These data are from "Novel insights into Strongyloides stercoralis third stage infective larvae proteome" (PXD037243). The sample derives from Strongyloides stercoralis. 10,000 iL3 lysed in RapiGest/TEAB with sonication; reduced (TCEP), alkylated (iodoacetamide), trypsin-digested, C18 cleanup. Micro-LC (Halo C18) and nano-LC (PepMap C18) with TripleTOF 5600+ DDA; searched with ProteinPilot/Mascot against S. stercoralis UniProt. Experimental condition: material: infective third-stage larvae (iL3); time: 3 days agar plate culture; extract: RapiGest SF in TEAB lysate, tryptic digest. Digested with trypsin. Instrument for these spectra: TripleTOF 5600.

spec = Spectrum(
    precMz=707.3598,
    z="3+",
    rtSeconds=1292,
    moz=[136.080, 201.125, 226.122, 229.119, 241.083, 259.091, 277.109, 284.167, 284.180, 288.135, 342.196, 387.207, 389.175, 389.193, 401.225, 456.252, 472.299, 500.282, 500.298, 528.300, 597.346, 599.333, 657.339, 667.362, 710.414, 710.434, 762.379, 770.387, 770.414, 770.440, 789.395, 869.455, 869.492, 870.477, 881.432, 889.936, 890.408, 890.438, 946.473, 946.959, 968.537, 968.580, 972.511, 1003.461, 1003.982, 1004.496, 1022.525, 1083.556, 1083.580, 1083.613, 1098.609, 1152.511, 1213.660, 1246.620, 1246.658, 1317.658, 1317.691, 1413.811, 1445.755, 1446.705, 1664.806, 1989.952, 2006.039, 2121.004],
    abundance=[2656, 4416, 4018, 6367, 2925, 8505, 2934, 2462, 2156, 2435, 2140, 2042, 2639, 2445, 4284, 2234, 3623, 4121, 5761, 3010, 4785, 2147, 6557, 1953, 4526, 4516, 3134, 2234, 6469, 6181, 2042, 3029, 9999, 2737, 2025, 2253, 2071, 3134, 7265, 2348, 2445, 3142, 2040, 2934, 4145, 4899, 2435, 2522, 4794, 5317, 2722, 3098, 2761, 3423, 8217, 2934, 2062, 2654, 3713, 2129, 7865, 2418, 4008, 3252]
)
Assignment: IDLNSMEAYDVVIEMLHK
Confidence in the match: 99%
Lower-ranked matches: none
Modifications: none
Calculated monoisotopic mass: 2119.0330 Da
Mass error: +11.6 ppm
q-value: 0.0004
Protein: Cytochrome b-c1 complex subunit 2, mitochondrial (A0A0K0DYN6)
Protein's organism: Strongyloides stercoralis
Observed mass: 2119.058 Da
Peak annotations: {"869.49": "y7", "1246.66": "y10", "1664.81": "y14", "946.47": "y16 2+", "657.34": "y5", "770.41": "y6", "229.12": "b2", "1083.58": "y9", "201.13": "a2", "1003.98": "y17 2+", "890.44": "y15 2+ isotope", "528.30": "y4", "284.17": "y2", "1989.95": "y17-NH3", "889.94": "y15 2+", "456.25": "b4", "342.20": "b3", "1446.71": "y12", "1317.69": "y11", "789.40": "y13 2+"}